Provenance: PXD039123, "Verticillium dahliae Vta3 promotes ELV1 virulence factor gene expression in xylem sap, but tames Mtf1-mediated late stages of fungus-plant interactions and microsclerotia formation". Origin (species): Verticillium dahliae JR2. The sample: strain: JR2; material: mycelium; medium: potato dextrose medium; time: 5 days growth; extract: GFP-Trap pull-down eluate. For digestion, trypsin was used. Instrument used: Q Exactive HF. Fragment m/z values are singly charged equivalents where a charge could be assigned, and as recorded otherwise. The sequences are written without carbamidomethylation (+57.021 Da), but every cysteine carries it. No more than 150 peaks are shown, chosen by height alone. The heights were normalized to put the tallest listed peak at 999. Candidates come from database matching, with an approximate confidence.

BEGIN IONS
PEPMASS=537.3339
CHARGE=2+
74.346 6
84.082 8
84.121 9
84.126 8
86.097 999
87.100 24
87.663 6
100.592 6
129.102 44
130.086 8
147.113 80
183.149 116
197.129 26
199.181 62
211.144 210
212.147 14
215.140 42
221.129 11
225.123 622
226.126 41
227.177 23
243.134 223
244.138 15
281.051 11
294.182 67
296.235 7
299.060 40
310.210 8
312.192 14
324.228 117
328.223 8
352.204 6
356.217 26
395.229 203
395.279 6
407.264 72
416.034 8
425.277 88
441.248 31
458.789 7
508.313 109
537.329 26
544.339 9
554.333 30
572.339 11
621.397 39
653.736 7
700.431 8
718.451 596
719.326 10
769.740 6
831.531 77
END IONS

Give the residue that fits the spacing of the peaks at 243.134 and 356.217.
Observed 113.083, residue mass 113.084, matched to leucine or isoleucine (L/I).

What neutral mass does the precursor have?
Taking the proton mass 1.00728 off the m/z and then multiplying by 2 gives 1072.653 Da.

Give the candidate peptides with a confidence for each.
(ac)-SILPLITFK
Confidence in the match: near certain
Also possible: -

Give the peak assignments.
147.113 (y(1)); 294.182 (y(2)); 395.229 (y(3)); 508.313 (y(4)); 621.397 (y(5)); 718.451 (y(6)); 831.531 (y(7)); 243.134 (b(2)); 356.217 (b(3)); 129.102 (y(1)-H2O); 130.086 (y(1)-NH3); 407.264 (y(7)-H2O 2+); 225.123 (b(2)-H2O); 215.140 (a(2)); 328.223 (a(3)); 183.149 (internal-LP-CO); 199.181 (internal-IL-CO); 211.144 (internal-LP); 227.177 (internal-IL); 324.228 (internal-ILP); 425.277 (internal-PLIT); 84.082 (K-NH3 immonium); 86.097 (L/I immonium); 87.100 (L/I immonium isotope); 212.147 (internal-LP isotope); 226.126 (b(2)-H2O isotope); 244.138 (b(2) isotope)

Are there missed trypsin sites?
Missed sites: 0.

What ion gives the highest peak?
Ion L/I immonium is the peak at m/z 86.097: the immonium ion of leucine or isoleucine.

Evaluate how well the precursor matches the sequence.
The mass error is 0.0 ppm, as the calculated m/z is 537.3339.

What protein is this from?
Pru domain-containing protein (BJF96_g4822, A0AA44WI20), residues 2 to 10 (shared; other genes: 1).